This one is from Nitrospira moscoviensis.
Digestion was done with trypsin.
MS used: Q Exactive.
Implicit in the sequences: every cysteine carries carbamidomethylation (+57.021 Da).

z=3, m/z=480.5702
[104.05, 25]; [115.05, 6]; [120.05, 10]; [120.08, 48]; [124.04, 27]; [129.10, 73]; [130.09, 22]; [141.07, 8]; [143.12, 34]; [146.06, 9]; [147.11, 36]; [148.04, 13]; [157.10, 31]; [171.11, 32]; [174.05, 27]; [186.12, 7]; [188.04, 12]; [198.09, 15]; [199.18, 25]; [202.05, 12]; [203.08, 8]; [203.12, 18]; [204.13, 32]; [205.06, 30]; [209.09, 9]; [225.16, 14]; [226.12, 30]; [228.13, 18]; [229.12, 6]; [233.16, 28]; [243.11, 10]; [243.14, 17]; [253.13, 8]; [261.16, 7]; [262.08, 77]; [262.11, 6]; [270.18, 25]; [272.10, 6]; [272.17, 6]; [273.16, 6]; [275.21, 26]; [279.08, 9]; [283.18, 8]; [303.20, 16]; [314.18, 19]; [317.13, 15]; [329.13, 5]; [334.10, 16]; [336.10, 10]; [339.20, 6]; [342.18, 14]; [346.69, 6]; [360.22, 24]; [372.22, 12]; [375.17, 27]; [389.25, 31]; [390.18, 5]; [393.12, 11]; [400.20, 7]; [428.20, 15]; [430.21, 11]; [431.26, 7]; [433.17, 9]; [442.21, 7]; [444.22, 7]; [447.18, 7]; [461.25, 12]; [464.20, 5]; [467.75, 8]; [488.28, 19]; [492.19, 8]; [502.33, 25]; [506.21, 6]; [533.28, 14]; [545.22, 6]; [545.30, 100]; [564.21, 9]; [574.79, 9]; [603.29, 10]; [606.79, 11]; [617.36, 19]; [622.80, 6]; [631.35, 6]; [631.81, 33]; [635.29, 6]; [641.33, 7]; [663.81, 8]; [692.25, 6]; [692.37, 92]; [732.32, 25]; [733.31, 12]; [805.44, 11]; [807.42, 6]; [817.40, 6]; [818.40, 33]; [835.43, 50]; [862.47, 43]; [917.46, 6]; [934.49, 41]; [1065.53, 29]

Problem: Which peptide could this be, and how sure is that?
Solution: {"LGGM(+15.99)MVW(+31.99)DLNKK": 0.90}

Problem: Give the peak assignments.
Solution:
ion	m/z
M immonium	104.05
y1-H2O	129.10
y1-NH3	130.09
a2	143.12
y1	147.11
b2	171.11
b3	228.13
internal GGM(+15.99)	262.08
y2	275.21
internal GM(+15.99)M	336.10
y3-NH3	372.22
b4	375.17
y3	389.25
internal GGM(+15.99)M	393.12
internal VW(+31.99)D	433.17
b5-CH4SO	442.21
y7²⁺	467.75
y4	502.33
b5	506.21
internal MVW(+31.99)D	564.21
y9-CH4SO²⁺	574.79
y9²⁺	606.79
y5	617.36
y11-CH4SO²⁺	631.81
y11²⁺	663.81
y6-NH3	818.40
y6	835.43
y7-NH3	917.46
y7	934.49
y8	1065.53

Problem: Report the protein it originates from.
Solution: Putative Nitrite oxidoreductase, alpha subunit (NITMOv2_4033, A0A0K2GIJ5), residues 429 to 440 (not unique: other genes encoding it, 4).

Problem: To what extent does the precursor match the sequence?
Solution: The calculated m/z equals 480.5722; accordingly, the error equals -4.2 ppm.